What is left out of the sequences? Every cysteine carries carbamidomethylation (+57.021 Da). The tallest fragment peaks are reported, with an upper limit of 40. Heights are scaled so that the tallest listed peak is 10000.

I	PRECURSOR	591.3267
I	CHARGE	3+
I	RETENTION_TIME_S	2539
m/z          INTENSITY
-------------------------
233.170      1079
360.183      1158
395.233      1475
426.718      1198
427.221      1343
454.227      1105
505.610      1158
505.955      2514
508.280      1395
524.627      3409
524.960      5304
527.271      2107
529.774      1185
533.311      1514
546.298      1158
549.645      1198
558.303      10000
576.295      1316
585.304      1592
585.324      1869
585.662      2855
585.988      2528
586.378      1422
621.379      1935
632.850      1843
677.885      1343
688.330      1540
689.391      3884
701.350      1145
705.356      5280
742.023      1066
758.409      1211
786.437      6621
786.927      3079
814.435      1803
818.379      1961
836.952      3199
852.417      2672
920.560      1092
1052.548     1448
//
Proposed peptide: VTGHILVSLFGDKGNSK
Certainty: 99%
Modified residues: none | Chemical formula: C79H130N22O24 | Theoretical neutral mass: 1770.9628 Da | Precursor mass error: -2.6 ppm | Cleavages seen: 9 of 16 | Order taken from the database: G3-H4, S8-L9, G11-D12, K13-K17
Annotated peaks:
* 395.233 = b8-18^2
* 426.718 = y8^2
* 508.280 = b5
* 524.627 = y15^3
* 524.960 = y15^3 13C
* 533.311 = y5
* 558.303 = y16^3
* 576.295 = y11^2
* 585.324 = parent-18^3
* 585.662 = parent-17^3
* 621.379 = b6
* 632.850 = y12^2
* 688.330 = y7-17
* 689.391 = y13^2
* 705.356 = y7
* 786.437 = y15^2
* 836.952 = y16^2
* 852.417 = y8
* 920.560 = b9
* 1052.548 = y10

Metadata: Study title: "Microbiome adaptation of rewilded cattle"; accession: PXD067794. Origin (species): Bos taurus. Protease used: trypsin. Instrument of acquisition: timsTOF Pro.